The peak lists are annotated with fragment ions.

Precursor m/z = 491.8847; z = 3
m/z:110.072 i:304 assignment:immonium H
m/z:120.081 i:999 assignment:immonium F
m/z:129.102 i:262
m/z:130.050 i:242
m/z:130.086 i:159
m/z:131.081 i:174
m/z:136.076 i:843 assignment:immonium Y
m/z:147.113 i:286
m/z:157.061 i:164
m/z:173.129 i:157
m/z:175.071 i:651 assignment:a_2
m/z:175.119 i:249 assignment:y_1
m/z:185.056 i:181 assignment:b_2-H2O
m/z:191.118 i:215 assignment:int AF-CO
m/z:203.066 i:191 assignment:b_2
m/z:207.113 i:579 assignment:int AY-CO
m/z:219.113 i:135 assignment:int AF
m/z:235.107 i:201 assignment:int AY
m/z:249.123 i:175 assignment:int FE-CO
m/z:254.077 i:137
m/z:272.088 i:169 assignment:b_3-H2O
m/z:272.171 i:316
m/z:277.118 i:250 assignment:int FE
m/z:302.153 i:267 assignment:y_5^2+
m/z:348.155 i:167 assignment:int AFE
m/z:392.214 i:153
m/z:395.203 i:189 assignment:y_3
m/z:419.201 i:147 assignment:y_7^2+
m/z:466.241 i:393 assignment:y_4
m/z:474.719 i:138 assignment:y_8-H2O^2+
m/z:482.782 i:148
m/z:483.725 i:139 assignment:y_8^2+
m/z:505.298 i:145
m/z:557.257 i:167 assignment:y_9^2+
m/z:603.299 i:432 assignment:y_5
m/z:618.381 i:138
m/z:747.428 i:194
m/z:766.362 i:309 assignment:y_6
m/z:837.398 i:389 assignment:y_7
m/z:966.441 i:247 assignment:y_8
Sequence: DSSAFEAYHAGYR, 0.99
Formula: C65H88N18O22 | Bonds covered: 9 of 12 | Taxon: Drosophila melanogaster

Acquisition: The sample derives from Drosophila melanogaster. The peptides come from proteins digested with trypsin. The mass spectrometer used was Q Exactive, with HCD as the fragmentation method.